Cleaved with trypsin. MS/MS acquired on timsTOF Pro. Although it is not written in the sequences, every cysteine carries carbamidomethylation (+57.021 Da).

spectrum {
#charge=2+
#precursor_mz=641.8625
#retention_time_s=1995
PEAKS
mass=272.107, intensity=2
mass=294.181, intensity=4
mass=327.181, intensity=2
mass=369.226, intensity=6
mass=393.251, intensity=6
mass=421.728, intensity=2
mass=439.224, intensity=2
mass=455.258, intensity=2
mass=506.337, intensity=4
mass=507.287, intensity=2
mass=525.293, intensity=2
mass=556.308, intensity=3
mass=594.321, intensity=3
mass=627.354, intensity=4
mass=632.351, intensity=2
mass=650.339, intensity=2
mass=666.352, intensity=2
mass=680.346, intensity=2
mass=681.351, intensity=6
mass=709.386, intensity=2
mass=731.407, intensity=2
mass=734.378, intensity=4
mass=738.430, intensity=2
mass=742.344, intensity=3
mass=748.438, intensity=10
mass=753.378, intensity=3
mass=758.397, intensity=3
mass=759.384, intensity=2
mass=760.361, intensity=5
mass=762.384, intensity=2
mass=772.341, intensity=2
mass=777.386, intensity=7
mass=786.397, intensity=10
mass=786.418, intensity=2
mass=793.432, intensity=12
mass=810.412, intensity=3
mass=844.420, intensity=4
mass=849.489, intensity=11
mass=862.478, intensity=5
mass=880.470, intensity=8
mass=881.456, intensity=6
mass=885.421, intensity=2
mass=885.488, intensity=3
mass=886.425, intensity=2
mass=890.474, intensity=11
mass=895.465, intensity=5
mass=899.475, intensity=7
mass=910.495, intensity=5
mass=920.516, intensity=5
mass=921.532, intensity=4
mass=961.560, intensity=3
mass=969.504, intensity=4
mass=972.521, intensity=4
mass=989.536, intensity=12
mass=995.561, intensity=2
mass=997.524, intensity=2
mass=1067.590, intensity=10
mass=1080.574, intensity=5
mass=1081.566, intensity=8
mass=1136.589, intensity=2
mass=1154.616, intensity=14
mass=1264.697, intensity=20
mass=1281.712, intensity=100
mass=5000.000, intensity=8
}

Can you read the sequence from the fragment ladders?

Precursor at m/z 641.8625 and 2+, hence neutral mass 1281.710 Da.

The y-ion series, read from the C-terminus, with a start of 19.018 (water plus a proton):
y2 294.181: +275.163 = a gap that fits F + K (order open)
y3 393.251: +99.070 = V
y4 506.337: +113.086 = L/I
y6 748.438: +242.101 = a gap that fits N + Q (order open)
y7 849.489: +101.051 = T
y8 920.516: +71.027 = A
y9 1067.590: +147.074 = F
y10 1154.616: +87.026 = S
Intact peptide (MH+) less the final y ion: 128.10 = K

b fragments, read from the N-terminus, starting with one proton (1.007):
b 777.386: +776.379 = an unread stretch
b 890.474: +113.088 = L/I
b 989.536: +99.062 = V
b 1136.589: +147.053 = F
(MH+ - H2O) less the final b ion: 128.12 = K

These steps get as far as KSFAT(242.101 Da)LVFK, leaving the gaps open. Each L may be isoleucine.

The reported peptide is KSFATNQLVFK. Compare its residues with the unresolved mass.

NQ weighs 242.102, for the gap of 242.101.
Calculated mass 1281.708 Da; observed 1281.710 Da.

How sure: 99%
Ion assignments: 294.181 (y2) | 393.251 (y3) | 506.337 (y4) | 748.438 (y6) | 849.489 (y7) | 920.516 (y8) | 1067.590 (y9) | 1154.616 (y10) | 777.386 (b7) | 890.474 (b8) | 989.536 (b9) | 1136.589 (b10) | 731.407 (y6-NH3) | 525.293 (y9-H2O²⁺) | 759.384 (b7-H2O) | 760.361 (b7-NH3) | 972.521 (b9-NH3) | 862.478 (a8) | 455.258 (internal NQLV)